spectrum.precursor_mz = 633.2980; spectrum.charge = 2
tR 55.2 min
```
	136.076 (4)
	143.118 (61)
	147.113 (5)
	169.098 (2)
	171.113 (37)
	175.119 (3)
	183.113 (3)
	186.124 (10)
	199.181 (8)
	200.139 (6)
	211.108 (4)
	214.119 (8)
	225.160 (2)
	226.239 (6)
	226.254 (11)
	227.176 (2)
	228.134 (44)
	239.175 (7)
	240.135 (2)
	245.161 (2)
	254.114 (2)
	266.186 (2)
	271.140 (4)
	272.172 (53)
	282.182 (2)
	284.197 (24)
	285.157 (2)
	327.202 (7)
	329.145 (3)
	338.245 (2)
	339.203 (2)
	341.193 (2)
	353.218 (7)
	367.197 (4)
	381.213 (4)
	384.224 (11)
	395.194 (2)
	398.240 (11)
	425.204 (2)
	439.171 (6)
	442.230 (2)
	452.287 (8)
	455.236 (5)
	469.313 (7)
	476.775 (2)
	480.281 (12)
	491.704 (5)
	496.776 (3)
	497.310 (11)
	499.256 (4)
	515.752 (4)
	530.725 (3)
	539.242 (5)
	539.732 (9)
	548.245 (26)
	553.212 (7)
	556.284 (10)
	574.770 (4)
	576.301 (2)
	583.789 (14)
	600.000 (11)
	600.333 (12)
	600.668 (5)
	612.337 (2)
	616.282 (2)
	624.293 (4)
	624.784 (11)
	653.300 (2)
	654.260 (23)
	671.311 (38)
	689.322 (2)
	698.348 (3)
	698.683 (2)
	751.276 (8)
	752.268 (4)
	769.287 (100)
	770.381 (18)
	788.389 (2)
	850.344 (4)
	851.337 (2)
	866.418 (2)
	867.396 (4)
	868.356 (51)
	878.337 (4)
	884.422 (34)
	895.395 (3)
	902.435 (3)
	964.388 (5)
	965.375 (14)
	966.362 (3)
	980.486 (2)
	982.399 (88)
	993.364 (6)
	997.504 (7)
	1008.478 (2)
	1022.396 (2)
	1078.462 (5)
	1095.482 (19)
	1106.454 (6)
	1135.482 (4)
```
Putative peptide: GIINVDTNS(ph)PR [0.99]
Modifications: phosphorylation on S9; Formula: C49H85N16O21P; Calculated monoisotopic mass: 1264.5813 Da; Error: +0.1 ppm; Share of listed intensity explained: 80%; Backbone bonds with an ion: 9 of 10; Precursor neutral mass: 1264.581 Da; Order not fixed by the main ion series: G1-I2
Fragment annotation:
ion	m/z
a2	143.118
b2	171.113
y1	175.119
NV-28 internal	186.124
II-28 internal	199.181
IN-28 internal	200.139
NV internal	214.119
II internal	227.176
IN internal	228.134
b3-18	266.186
y2	272.172
b3	284.197
INV internal	327.202
NVD internal	329.145
y3-98	341.193
b4-17	381.213
b4	398.240
y3	439.171
INVD internal	442.230
y4-98	455.236
a5	469.313
b5-17	480.281
y8^2	491.704
b5	497.310
y9-98^2	499.256
y9-18^2	539.242
y9-17^2	539.732
y9^2	548.245
y4	553.212
y5-98	556.284
b6	612.337
precursor-18^2	624.293
precursor-17^2	624.784
y5	654.260
y6-98	671.311
y6-18	751.276
y6-17	752.268
y6	769.287
y7-98	770.381
y7-18	850.344
y7-17	851.337
y7	868.356
y8-98	884.422
y8-18	964.388
y8-17	965.375
y8	982.399
y9-98	997.504
y9-17	1078.462
y9	1095.482

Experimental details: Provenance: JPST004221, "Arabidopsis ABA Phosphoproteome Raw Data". The sample was sourced from Arabidopsis thaliana. Sample conditions: strain: Col-0; genotype: wild type; material: root; treatment: abscisic acid (ABA); dose: 50 µM; time: 0 min; extract: phosphopeptide enrichment (HAMMOC). The peptides come from proteins digested with trypsin. Instrument = Q Exactive; fragmentation = HCD.